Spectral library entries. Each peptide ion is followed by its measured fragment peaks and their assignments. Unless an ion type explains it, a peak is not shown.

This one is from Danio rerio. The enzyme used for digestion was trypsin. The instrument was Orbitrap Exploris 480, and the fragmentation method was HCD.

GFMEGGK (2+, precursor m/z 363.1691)
<mz>120.0808</mz><i>100</i> <imm F>;
<mz>129.1023</mz><i>52</i> <y1-H2O>;
<mz>130.0863</mz><i>15</i> <y1-NH3>;
<mz>147.1131</mz><i>37</i> <y1>;
<mz>177.1024</mz><i>82</i> <a2>;
<mz>186.1247</mz><i>5</i> <y2-H2O>;
<mz>187.1079</mz><i>3</i> <y2-NH3>;
<mz>204.1352</mz><i>10</i> <y2>;
<mz>205.0974</mz><i>8</i> <b2>;
<mz>233.0967</mz><i>4</i> <internal ME-CO>;
<mz>261.0913</mz><i>4</i> <internal ME>;
<mz>261.1564</mz><i>33</i> <y3>;
<mz>372.1893</mz><i>15</i> <y4-H2O>;
<mz>390.2002</mz><i>22</i> <y4>;
<mz>521.2393</mz><i>61</i> <y5>
Posterior probability: 0.99

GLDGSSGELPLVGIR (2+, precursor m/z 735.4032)
<mz>143.1186</mz><i>63</i> <a2>;
<mz>171.1140</mz><i>30</i> <b2>;
<mz>345.2276</mz><i>38</i> <y3>;
<mz>654.4323</mz><i>100</i> <y6>;
<mz>767.5179</mz><i>67</i> <y7>;
<mz>953.5849</mz><i>69</i> <y9>;
<mz>1040.6052</mz><i>76</i> <y10>;
<mz>1127.6378</mz><i>45</i> <y11>;
<mz>1184.6658</mz><i>40</i> <y12>
Posterior probability: 0.99

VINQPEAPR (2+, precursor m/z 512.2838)
<mz>175.1197</mz><i>6</i> <y1>;
<mz>185.1651</mz><i>50</i> <a2>;
<mz>213.1600</mz><i>20</i> <b2>;
<mz>255.1466</mz><i>14</i> <y2-NH3>;
<mz>272.1731</mz><i>9</i> <y2>;
<mz>327.2050</mz><i>7</i> <b3>;
<mz>343.2112</mz><i>12</i> <y3>;
<mz>472.2592</mz><i>6</i> <y4>;
<mz>552.2871</mz><i>5</i> <y5-NH3>;
<mz>569.3047</mz><i>100</i> <y5>;
<mz>697.3651</mz><i>14</i> <y6>;
<mz>811.4062</mz><i>83</i> <y7>;
<mz>924.4845</mz><i>5</i> <y8>
Posterior probability: 0.99

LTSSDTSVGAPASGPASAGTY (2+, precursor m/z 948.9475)
<mz>131.0814</mz><i>6</i> <internal AS-CO>;
<mz>159.0773</mz><i>11</i> <internal AS>;
<mz>182.0807</mz><i>13</i> <y1>;
<mz>215.1387</mz><i>10</i> <b2>;
<mz>238.1185</mz><i>8</i> <internal PAS-H2O>;
<mz>256.1297</mz><i>5</i> <internal PAS>;
<mz>265.1198</mz><i>7</i> <y2-H2O>;
<mz>283.1312</mz><i>14</i> <y2>;
<mz>313.1522</mz><i>10</i> <internal PASG>;
<mz>317.1465</mz><i>9</i> <internal SAGT>;
<mz>322.1393</mz><i>6</i> <y3-H2O>;
<mz>340.1551</mz><i>7</i> <y3>;
<mz>384.1879</mz><i>8</i> <internal PASAG>;
<mz>391.1489</mz><i>13</i> <internal TSSD>;
<mz>393.1792</mz><i>12</i> <y4-H2O>;
<mz>480.2110</mz><i>8</i> <y5-H2O>;
<mz>481.2427</mz><i>15</i> <internal PASGPA>;
<mz>486.2220</mz><i>6</i> <b5-H2O>;
<mz>498.2185</mz><i>7</i> <y5>;
<mz>569.2621</mz><i>6</i> <y6>;
<mz>648.2951</mz><i>16</i> <y7-H2O>;
<mz>666.3109</mz><i>17</i> <y7>;
<mz>674.3025</mz><i>11</i> <b7-H2O>;
<mz>692.3156</mz><i>10</i> <b7>;
<mz>705.3149</mz><i>12</i> <y8-H2O>;
<mz>723.3337</mz><i>18</i> <y8>;
<mz>773.3665</mz><i>16</i> <b8-H2O>;
<mz>792.3479</mz><i>7</i> <y9-H2O>;
<mz>810.3610</mz><i>10</i> <y9>;
<mz>830.3860</mz><i>6</i> <b9-H2O>;
<mz>901.4309</mz><i>14</i> <b10-H2O>;
<mz>919.4368</mz><i>19</i> <b10>;
<mz>960.4400</mz><i>31</i> <y11-H2O>;
<mz>978.4521</mz><i>100</i> <y11>;
<mz>1049.4980</mz><i>7</i> <y12>;
<mz>1088.5164</mz><i>8</i> <y13-H2O>;
<mz>1106.5153</mz><i>11</i> <y13>
Posterior probability: 0.99